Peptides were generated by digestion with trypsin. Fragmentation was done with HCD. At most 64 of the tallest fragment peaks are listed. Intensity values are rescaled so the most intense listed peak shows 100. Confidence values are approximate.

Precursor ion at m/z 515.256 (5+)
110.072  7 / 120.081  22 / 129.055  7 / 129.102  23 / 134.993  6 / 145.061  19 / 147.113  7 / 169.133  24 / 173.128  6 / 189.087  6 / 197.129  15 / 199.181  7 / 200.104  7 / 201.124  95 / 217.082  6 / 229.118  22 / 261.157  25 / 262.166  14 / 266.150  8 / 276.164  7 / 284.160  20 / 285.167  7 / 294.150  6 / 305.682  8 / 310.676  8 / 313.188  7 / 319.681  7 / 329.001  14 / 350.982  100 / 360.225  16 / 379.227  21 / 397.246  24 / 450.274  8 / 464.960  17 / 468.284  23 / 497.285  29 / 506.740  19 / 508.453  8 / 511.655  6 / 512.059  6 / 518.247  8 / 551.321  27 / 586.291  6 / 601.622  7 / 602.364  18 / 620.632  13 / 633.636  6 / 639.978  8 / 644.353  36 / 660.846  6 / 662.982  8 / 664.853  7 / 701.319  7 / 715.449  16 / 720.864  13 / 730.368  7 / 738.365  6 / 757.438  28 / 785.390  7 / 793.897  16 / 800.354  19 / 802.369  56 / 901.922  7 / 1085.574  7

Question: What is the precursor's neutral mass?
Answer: First m/z − 1.00728, then × 5: 2571.244 Da.

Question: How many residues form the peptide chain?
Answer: Residues: 25.

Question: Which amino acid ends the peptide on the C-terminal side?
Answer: Lysine, i.e. K.

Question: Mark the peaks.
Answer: 110.072 -> imm H | 120.081 -> imm F | 129.102 -> y1-H2O | 145.061 -> SG internal | 147.113 -> y1 | 169.133 -> a2 | 173.128 -> SL-CO internal | 189.087 -> TS internal | 197.129 -> b2 | 201.124 -> SL internal | 217.082 -> SE internal | 261.157 -> y2 | 266.150 -> b3-H2O | 284.160 -> b3 | 360.225 -> y3 | 379.227 -> y6^2 | 397.246 -> b4 | 450.274 -> b5-H2O | 468.284 -> b5 | 497.285 -> y4 | 511.655 -> p-H2O^5 | 551.321 -> b6-H2O | 601.622 -> y16^3 | 620.632 -> y17^3 | 644.353 -> y5 | 664.853 -> y12^2 | 720.864 -> y13-NH3^2 | 757.438 -> y6 | 785.390 -> y14-NH3^2 | 793.897 -> y14^2 | 1085.574 -> y10

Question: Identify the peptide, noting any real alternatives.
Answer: PVSLATSGGSEEEDKDGGVLFHVNK [99%]

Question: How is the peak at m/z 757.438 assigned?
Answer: The ion y6 accounts for m/z 757.438: the last 6 residues (LFHVNK), charge 1+.

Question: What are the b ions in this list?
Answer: b2, b3, b4 and b5.